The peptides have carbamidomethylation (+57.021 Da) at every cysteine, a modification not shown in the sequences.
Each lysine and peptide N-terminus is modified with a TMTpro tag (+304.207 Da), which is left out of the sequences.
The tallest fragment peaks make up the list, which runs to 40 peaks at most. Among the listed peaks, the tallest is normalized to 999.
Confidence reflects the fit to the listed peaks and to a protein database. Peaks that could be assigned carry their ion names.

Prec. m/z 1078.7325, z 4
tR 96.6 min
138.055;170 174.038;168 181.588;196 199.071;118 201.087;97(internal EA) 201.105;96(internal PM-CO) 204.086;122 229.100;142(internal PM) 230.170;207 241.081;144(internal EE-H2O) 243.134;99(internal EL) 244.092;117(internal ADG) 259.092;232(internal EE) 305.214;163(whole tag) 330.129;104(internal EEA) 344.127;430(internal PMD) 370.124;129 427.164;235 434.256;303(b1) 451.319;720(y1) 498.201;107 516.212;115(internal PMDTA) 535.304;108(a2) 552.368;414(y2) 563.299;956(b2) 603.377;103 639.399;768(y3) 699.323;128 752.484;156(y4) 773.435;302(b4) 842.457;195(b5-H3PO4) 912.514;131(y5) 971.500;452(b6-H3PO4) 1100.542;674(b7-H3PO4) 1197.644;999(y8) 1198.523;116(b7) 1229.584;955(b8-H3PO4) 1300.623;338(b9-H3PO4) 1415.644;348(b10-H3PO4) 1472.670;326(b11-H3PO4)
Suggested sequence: EEPLS[+79.9663]EEEADGAELEAEEEEPMDTAPSTCLSTK
Chance of being right: 0.99
Lower-ranked matches: none
PTMs: phosphorylation on S5
Theoretical neutral mass: 4310.8992 Da
Error: +0.4 ppm
Bond coverage: 10 of 32
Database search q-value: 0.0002
Source protein: DNA-directed RNA polymerase III subunit RPC5 (Polr3e, Q9CZT4)
Order not shown by the fragments: P3-L4, S5-E7, E8-A25, P26-T28

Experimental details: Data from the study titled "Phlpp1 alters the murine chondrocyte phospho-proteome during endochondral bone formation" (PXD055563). The sample under study is from Mus musculus. Sample details: material: chondrocytes; extract: phosphopeptide enriched (Fe-NTA); fraction: 03. Proteins were cut into peptides with trypsin. Instrument for these spectra: Orbitrap Fusion Lumos.